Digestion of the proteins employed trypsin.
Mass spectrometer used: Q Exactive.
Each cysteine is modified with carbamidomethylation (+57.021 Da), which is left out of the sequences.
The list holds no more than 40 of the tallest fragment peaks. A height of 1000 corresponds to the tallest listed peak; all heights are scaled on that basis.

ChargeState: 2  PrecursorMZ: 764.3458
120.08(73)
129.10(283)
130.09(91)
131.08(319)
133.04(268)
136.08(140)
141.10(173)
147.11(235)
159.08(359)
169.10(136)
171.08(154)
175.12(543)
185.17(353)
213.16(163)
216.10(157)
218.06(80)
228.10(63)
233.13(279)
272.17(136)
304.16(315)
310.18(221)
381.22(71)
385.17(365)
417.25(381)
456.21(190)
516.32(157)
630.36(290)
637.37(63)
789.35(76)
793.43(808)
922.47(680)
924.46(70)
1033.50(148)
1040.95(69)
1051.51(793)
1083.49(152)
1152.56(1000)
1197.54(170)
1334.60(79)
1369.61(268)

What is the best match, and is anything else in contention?
SAGCTEEYNVIER, probability 0.99

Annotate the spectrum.
a2 at 131.08, imm(C(cam)) at 133.04, imm(Y) at 136.08, b2 at 159.08, y1 at 175.12, int VI-CO at 185.17, int VI at 213.16, b3 at 216.10, int GC at 218.06, y2 at 304.16, y3 at 417.25, y4 at 516.32, y5 at 630.36, y6 at 793.43, y7 at 922.47, y8-H2O at 1033.50, y8 at 1051.51, y9 at 1152.56, y11 at 1369.61

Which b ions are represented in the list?
b2 and b3.

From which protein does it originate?
HGL1 (AXX17_At3g25510, A0A178VA43), residues 904 to 916 (other genes whose proteins hold it: 3).

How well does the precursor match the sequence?
From the calculated m/z, 764.3408, an error of +6.5 ppm follows.

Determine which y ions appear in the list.
y1, y2, y3, y4, y5, y6, y7, y8, y9 and y11.